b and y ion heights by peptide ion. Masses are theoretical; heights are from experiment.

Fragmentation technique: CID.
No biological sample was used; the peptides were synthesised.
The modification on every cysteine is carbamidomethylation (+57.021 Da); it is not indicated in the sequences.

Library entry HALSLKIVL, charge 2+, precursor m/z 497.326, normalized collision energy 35
209.103 140 b2+
231.170 100 y2+
236.678 50 y4++
322.187 40 b3+
325.703 20 b6++
336.736 20 y6++
344.254 20 y3+
382.245 330 b7++
409.219 60 b4+
428.797 20 y8++
431.779 999 b8++
472.349 40 y4+
522.303 80 b5+
585.433 20 y5+
650.398 150 b6+
672.465 50 y6+
763.482 140 b7+
785.549 160 y7+
856.587 60 y8+
862.551 50 b8+

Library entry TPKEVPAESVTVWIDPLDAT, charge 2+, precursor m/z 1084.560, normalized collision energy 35
516.266 160 y5+
555.314 80 b5+
631.293 110 y6+
723.404 20 b7+
744.377 30 y7+
852.446 60 b8+
930.457 669 y8+
931.999 30 b17++
939.478 30 b9+
989.512 90 b18++
1025.031 50 b19++
1029.525 40 y9+
1038.547 140 b10+
1130.573 50 y10+
1139.594 50 b11+
1238.663 999 b12+
1316.673 20 y12+
1424.742 130 b13+
1445.716 10 y13+
1537.826 250 b14+
1613.806 110 y15+
1652.853 210 b15+

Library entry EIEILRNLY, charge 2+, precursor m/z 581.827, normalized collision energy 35
182.081 402 y1+
243.134 156 b2+
295.165 91 y2+
372.177 182 b3+
396.242 39 y6++
409.208 78 y3+
434.748 169 b7++
460.764 78 y7++
485.261 169 b4+
491.290 999 b8++
517.306 26 y8++
565.309 830 y4+
598.345 91 b5+
678.393 973 y5+
754.446 156 b6+
791.477 337 y6+
868.489 272 b7+
920.520 441 y7+
981.573 610 b8+

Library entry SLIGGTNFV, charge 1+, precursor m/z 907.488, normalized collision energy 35
314.207 11 b3+
371.229 11 b4+
379.198 22 y3+
428.250 22 b5+
480.245 44 y4+
529.298 88 b6+
537.267 55 y5+
594.288 439 y6+
643.341 187 b7+
707.372 626 y7+
790.409 999 b8+

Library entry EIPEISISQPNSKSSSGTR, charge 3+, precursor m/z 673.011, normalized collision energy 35
243.134 31 b2+
340.187 31 b3+
510.757 219 y10++
574.786 62 y11++
594.284 31 y6+
618.302 219 y12++
718.360 281 y14++
774.902 94 y15++
839.424 31 y16++
887.950 999 y17++

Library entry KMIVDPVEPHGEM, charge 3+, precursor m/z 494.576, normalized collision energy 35
150.058 20 y1+
285.621 60 y5++
294.165 30 b5++
342.691 280 b6++
350.142 100 y6++
373.227 30 b3+
392.225 400 b7++
399.676 10 y7++
448.203 220 y8++
456.747 240 b8++
472.295 80 b4+
473.181 70 y4+
505.716 40 y9++
555.250 20 y10++
570.234 390 y5+
587.322 280 b5+
602.313 10 b11++
666.834 450 b12++
677.312 30 y12++
684.375 480 b6+
699.277 999 y6+
783.443 130 b7+
798.345 30 y7+
895.398 20 y8+
912.486 30 b8+

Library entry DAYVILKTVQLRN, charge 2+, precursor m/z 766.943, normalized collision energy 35
289.162 40 y2+
350.135 390 b3+
402.246 70 y3+
429.761 30 y7++
449.203 450 b4+
486.303 40 y8++
530.305 160 y4+
542.846 100 y9++
562.287 350 b5+
592.380 160 y10++
629.373 260 y5+
673.911 80 y11++
675.371 190 b6+
700.917 649 b12++
709.430 160 y12++
730.421 999 y6+
803.466 20 b7+
858.516 809 y7+
904.514 130 b8+
971.600 749 y8+
1003.582 30 b9+
1084.684 480 y9+
1131.641 40 b10+
1183.752 70 y10+
1244.725 30 b11+

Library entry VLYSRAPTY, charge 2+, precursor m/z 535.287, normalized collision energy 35
182.081 40 y1+
213.160 290 b2+
283.129 20 y2+
376.223 60 b3+
380.182 230 y3+
394.227 30 b7++
429.211 260 y7++
444.751 150 b8++
451.219 110 y4+
463.255 20 b4+
485.753 60 y8++
607.320 60 y5+
619.356 130 b5+
690.393 290 b6+
694.352 220 y6+
857.415 999 y7+
888.494 110 b8+
970.499 20 y8+

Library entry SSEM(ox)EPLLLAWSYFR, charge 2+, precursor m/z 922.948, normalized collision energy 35
322.187 40 y2+
451.149 30 b4+
485.251 110 y3+
572.283 599 y4+
580.192 110 b5+
633.356 10 y10++
677.245 20 b6+
758.362 659 y5+
771.395 100 y12++
790.329 110 b7+
829.399 999 y6+
879.432 60 y14++
903.413 350 b8+
942.483 649 y7+
1016.497 519 b9+
1055.567 250 y8+
1087.534 390 b10+
1168.651 60 y9+
1265.704 949 y10+
1273.613 350 b11+
1360.645 90 b12+
1394.747 130 y11+
1523.709 40 b13+
1541.782 30 y12+
1670.777 60 b14+